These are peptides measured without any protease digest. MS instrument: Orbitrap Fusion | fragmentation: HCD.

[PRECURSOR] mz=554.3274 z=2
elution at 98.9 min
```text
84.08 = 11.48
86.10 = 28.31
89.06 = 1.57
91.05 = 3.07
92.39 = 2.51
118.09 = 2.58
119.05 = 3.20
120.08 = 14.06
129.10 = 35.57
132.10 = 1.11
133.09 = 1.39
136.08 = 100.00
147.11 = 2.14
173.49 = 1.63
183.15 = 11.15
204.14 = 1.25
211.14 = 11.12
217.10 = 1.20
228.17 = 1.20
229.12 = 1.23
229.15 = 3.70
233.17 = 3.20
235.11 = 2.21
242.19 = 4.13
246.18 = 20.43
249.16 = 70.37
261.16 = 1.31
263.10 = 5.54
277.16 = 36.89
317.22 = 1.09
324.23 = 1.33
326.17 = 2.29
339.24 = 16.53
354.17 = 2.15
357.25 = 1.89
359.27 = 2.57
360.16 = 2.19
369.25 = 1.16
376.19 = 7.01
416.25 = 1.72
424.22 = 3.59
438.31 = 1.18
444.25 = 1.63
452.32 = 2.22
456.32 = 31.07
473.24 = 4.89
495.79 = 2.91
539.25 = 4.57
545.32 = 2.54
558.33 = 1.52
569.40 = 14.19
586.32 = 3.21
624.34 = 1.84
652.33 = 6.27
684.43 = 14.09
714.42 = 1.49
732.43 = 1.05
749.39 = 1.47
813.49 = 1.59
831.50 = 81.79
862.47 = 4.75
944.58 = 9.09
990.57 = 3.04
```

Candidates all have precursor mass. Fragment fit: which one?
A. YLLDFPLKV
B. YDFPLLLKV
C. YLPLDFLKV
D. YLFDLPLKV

Chosen: D (YLFDLPLKV).

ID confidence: 0.99
Assignments:
118.09: y1
246.18: y2
359.27: y3
456.32: y4
569.40: y5
684.43: y6
831.50: y7
416.25: y7^2
944.58: y8
277.16: b2
424.22: b3
539.25: b4
652.33: b5
749.39: b6
862.47: b7
990.57: b8
495.79: b8^2
228.17: y2-H2O
229.15: y2-NH3
438.31: y4-H2O
813.49: y7-H2O
249.16: a2
624.34: a5
545.32: precursor-H2O^2
183.15: int. LP-CO
211.14: int. LP
229.12: int. DL
233.17: int. LF-CO
235.11: int. FD-CO
242.19: int. LK
261.16: int. LF
263.10: int. FD
324.23: int. LPL
326.17: int. DLP
339.24: int. PLK
376.19: int. LFD
452.32: int. LPLK
473.24: int. FDLP
84.08: immonium K-NH3
86.10: immonium L/I
120.08: immonium F
136.08: immonium Y